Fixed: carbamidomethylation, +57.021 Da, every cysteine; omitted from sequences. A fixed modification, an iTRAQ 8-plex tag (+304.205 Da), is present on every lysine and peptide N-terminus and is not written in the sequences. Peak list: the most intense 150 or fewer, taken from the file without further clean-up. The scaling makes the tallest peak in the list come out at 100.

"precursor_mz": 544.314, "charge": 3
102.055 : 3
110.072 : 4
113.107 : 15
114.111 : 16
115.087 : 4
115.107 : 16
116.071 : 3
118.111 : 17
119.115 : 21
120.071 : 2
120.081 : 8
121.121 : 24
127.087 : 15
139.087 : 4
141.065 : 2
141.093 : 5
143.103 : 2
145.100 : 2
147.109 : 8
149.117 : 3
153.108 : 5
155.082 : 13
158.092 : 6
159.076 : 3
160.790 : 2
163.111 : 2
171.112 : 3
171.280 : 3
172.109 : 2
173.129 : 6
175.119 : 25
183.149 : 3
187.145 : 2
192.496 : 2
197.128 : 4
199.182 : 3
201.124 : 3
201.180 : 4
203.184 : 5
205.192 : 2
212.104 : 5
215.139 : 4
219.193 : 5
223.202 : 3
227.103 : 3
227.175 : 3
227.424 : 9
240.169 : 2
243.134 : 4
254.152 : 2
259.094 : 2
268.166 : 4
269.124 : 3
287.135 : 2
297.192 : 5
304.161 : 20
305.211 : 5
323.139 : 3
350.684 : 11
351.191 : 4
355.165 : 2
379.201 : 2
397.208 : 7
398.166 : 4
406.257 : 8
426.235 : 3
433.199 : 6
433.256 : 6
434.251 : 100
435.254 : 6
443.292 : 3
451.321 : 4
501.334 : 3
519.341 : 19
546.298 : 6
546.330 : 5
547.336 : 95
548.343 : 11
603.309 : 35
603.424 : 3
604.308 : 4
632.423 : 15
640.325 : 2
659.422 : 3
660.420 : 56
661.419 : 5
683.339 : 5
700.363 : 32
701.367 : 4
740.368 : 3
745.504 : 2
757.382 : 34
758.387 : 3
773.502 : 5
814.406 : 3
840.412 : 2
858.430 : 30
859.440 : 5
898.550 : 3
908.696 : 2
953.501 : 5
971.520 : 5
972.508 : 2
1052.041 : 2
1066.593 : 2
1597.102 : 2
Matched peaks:
mz,ion
175.119,y1 +R
304.161,y2 +E
433.199,y3 +E
546.298,y4 +L
603.309,y5 +G
700.363,y6 +P
350.684,y6++
757.382,y7 +G
379.201,y7++
858.430,y8 +T
971.520,y9 +L
434.251,b1 +E
547.336,b2 +L
660.420,b3 +L
773.502,b4 +L
158.092,y1-NH3
287.135,y2-NH3
683.339,y6-NH3
740.368,y7-NH3
840.412,y8-H2O
953.501,y9-H2O
1066.593,y10-H2O
406.257,a1
519.341,a2
632.423,a3
127.087,internal GP-CO
141.065,internal TG-H2O
155.082,internal GP
159.076,internal TG
171.112,internal GL
187.145,internal LT-CO
197.128,internal LT-H2O
199.182,internal LL-CO
212.104,internal GPG
215.139,internal LT
227.175,internal LL
243.134,internal LE
259.094,internal EE
268.166,internal PGL
397.208,internal PGLE
102.055,immonium E
305.211,tag ion
113.107,reporter
114.111,reporter
115.107,reporter
118.111,reporter
119.115,reporter
121.121,reporter
435.254,b1 iso1
548.343,b2 iso1
604.308,y5 iso1
661.419,b3 iso1
701.367,y6 iso1
758.387,y7 iso1
859.440,y8 iso1
Peptide: ELLLTGPGLEER
Conf.: 99%
Elemental formula: C65[13C]7H123N18[15N]O23
Share of listed intensity explained: 81%
Backbone bonds with an ion: 11 of 11
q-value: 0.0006
Neutral mass: 1629.920 Da
Order not fixed by the main ion series: none

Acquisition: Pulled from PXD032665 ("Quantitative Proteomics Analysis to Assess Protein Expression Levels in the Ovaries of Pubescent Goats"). Sample origin: Capra hircus. Experimental condition: strain: Anhui white goat; material: ovary; itraq mix: prepubertal and pubertal ovaries. The protein sample was treated with trypsin for digestion. Instrument | Q Exactive HF.